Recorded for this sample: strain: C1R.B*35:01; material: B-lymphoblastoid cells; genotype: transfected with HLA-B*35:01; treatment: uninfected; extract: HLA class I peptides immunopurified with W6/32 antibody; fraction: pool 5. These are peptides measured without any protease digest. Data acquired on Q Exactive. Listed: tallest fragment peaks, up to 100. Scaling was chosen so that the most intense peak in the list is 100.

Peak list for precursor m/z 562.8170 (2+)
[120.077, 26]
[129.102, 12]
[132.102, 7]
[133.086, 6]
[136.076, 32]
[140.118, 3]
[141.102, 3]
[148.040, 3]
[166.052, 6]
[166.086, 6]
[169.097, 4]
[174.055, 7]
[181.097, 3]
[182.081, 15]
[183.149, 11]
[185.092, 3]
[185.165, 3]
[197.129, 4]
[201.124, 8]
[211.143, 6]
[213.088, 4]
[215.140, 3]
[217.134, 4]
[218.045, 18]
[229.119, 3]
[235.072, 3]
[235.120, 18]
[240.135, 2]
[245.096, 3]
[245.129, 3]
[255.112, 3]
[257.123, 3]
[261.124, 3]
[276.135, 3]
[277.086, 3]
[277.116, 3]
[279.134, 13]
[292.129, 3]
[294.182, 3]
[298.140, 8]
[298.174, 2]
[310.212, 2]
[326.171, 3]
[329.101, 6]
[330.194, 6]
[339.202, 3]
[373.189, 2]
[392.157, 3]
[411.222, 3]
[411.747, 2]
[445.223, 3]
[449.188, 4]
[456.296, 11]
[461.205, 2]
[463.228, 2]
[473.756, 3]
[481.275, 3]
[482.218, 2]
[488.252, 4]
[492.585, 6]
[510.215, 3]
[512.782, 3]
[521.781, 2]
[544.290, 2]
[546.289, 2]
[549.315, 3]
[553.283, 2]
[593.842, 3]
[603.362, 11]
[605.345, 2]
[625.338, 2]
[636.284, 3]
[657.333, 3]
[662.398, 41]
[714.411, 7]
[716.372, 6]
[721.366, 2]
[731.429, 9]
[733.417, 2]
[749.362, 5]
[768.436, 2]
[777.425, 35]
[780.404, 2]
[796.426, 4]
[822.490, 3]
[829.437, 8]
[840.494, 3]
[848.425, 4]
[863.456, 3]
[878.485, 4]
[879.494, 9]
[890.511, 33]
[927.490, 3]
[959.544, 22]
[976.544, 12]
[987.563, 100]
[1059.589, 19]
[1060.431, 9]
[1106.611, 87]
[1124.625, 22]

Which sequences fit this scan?
HPLDLRVQF (high, 99%)

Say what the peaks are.
987.563 is y8, 662.398 is y5, 777.425 is y6, 890.511 is y7, 959.544 is b8, 1124.625 is prec, 235.120 is b2, 714.411 is b6-18, 166.086 is y1, 330.194 is b3-18, 549.315 is y4, 276.135 is y2-18, 326.171 is internal PLD, 277.116 is y2-17, 445.223 is b4-18, 463.228 is b4

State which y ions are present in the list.
y1, y4, y5, y6, y7 and y8.

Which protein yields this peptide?
Protein zyg-11 homolog A (ZYG11A, Q6WRX3), residues 392 to 400.

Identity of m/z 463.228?
You are looking at b4 at m/z 463.228, which corresponds to the first 4 residues (HPLD), charge 1+.